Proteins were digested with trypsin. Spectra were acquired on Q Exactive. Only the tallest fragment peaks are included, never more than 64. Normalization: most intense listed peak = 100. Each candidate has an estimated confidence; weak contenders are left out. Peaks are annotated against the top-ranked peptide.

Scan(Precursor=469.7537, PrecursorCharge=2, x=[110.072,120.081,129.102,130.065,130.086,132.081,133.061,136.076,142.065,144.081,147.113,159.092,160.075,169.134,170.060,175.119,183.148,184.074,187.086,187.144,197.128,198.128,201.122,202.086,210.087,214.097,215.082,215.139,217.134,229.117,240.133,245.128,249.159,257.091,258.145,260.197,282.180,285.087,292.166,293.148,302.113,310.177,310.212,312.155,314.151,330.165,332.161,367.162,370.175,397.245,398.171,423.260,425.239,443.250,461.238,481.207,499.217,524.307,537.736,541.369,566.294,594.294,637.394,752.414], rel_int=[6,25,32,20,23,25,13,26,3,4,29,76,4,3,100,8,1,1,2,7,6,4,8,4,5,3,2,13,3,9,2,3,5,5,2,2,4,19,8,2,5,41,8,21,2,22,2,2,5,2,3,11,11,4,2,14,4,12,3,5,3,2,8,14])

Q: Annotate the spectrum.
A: 129.102 [y1-H2O], 130.086 [y1-NH3], 136.076 [Imm-Y], 147.113 [y1], 159.092 [Imm-W], 292.166 [y2-H2O], 293.148 [y2-NH3], 302.113 [b2], 310.177 [y2], 312.155 [int DIT-H2O], 330.165 [int DIT], 423.260 [y3], 443.250 [int DITL], 461.238 [p-NH3++], 524.307 [y4], 637.394 [y5], 752.414 [y6]

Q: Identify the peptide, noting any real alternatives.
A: WDITLYK (99%)

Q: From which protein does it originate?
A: 1,3-beta-glucanosyltransferase (gel-3, Q1K677), residues 131 to 137.